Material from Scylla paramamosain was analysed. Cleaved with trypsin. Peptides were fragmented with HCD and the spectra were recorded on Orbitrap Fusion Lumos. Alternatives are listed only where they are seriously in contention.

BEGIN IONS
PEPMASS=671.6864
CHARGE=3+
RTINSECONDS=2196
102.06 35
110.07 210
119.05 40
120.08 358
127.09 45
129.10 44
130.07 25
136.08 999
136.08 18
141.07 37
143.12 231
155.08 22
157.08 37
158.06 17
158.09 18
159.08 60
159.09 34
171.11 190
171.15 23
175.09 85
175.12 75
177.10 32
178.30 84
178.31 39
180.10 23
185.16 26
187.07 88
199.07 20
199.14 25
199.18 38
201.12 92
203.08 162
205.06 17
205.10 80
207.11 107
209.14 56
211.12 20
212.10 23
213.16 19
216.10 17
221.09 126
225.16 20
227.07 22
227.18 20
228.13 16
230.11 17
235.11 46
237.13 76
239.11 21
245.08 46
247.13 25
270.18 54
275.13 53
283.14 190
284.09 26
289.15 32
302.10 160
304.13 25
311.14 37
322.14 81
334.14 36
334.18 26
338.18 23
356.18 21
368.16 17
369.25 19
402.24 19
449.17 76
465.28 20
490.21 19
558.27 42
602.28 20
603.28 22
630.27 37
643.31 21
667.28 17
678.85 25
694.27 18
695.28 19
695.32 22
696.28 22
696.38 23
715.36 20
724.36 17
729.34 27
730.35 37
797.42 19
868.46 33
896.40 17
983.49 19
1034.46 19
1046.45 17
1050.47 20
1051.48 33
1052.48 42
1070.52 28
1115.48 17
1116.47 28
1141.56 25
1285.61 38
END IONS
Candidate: GLVVVLM[+15.9949]GSASDATHAEAIR
Assignment confidence: 99%
Runners-up: none found
Elemental formula: C85H145N25O29S | Calculated monoisotopic mass: 2012.0361 Da | Precursor mass error: +0.6 ppm | Matched intensity: 18% | Bond coverage: 11 of 19 | From protein: PurE domain-containing protein (O3P69_013799, A0AAW0SQZ4) | Residues: 234-253 | Residues the ladder does not order: G1-L2, V5-M7, G8-S9, H15-I19
Ion assignments:
102.06 → E immonium
110.07 → H immonium
143.12 → a2
158.09 → y1-NH3
171.11 → b2
175.12 → y1
270.18 → b3
369.25 → b4
643.31 → y13++
696.38 → y6
797.42 → y7
868.46 → y8
983.49 → y9
1070.52 → y10
1141.56 → y11
1285.61 → y13